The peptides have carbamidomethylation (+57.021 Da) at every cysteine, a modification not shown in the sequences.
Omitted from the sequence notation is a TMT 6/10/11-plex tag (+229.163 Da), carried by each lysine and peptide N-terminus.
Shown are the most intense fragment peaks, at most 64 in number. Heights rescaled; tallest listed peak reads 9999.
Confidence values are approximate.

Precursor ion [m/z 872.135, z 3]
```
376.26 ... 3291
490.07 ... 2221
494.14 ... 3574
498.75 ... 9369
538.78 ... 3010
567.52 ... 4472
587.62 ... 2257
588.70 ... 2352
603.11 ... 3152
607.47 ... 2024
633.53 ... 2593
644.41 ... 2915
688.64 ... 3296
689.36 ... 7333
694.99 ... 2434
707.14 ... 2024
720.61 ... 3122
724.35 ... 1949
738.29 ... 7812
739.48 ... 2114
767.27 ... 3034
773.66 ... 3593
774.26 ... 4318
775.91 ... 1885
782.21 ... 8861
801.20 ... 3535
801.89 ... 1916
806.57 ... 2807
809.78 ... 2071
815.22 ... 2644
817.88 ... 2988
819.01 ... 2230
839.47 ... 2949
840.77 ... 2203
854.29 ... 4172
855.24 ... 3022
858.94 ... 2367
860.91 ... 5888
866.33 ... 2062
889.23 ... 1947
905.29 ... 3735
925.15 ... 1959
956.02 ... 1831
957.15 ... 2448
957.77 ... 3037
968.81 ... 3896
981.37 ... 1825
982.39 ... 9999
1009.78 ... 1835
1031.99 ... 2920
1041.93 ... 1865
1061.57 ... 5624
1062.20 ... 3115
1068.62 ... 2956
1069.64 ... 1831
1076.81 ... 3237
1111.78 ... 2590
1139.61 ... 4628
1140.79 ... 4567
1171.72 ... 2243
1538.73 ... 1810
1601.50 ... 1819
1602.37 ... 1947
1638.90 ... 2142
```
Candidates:
- LDGHVLIVGAGDVASDVCLTAFR	0.99
PTMs: only the fixed ones | Explained intensity: 35% | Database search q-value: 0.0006 | Taxon: Paratrimastix pyriformis | Neutral mass: 2613.383 Da
Peak annotations:
```
376.26 ... 3291 b5(2+)
490.07 ... 2221 unknown
494.14 ... 3574 y4
498.75 ... 9369 unknown
538.78 ... 3010 b8(2+)
567.52 ... 4472 b9(2+)
587.62 ... 2257 unknown
588.70 ... 2352 unknown
603.11 ... 3152 b10(2+)
607.47 ... 2024 y5
633.53 ... 2593 unknown
644.41 ... 2915 unknown
688.64 ... 3296 unknown
689.36 ... 7333 b12(2+)
694.99 ... 2434 unknown
707.14 ... 2024 unknown
720.61 ... 3122 unknown
724.35 ... 1949 unknown
738.29 ... 7812 b13(2+)
739.48 ... 2114 unknown
767.27 ... 3034 y6
773.66 ... 3593 unknown
774.26 ... 4318 b14(2+)
775.91 ... 1885 unknown
782.21 ... 8861 unknown
801.20 ... 3535 unknown
801.89 ... 1916 unknown
806.57 ... 2807 unknown
809.78 ... 2071 unknown
815.22 ... 2644 unknown
817.88 ... 2988 b15(2+)
819.01 ... 2230 unknown
839.47 ... 2949 unknown
840.77 ... 2203 unknown
854.29 ... 4172 unknown
855.24 ... 3022 unknown
858.94 ... 2367 unknown
860.91 ... 5888 unknown
866.33 ... 2062 unknown
889.23 ... 1947 unknown
905.29 ... 3735 unknown
925.15 ... 1959 unknown
956.02 ... 1831 unknown
957.15 ... 2448 unknown
957.77 ... 3037 unknown
968.81 ... 3896 unknown
981.37 ... 1825 y8
982.39 ... 9999 y19(2+)
1009.78 ... 1835 unknown
1031.99 ... 2920 unknown
1041.93 ... 1865 unknown
1061.57 ... 5624 unknown
1062.20 ... 3115 unknown
1068.62 ... 2956 y9
1069.64 ... 1831 y9+i
1076.81 ... 3237 b8
1111.78 ... 2590 b20(2+)
1139.61 ... 4628 y10
1140.79 ... 4567 unknown
1171.72 ... 2243 unknown
1538.73 ... 1810 y15
1601.50 ... 1819 unknown
1602.37 ... 1947 unknown
1638.90 ... 2142 unknown
```

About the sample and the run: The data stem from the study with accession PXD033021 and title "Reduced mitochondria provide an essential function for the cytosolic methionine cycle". The sample material stems from Paratrimastix pyriformis. Sample conditions: material: cells; tmt channels: differential centrifugation subcellular fractions (LOPIT). Digestion of the proteins employed trypsin. MS/MS on Orbitrap Fusion, fragmentation by CID. MS2 resolution: low (0.5 m/z tolerance).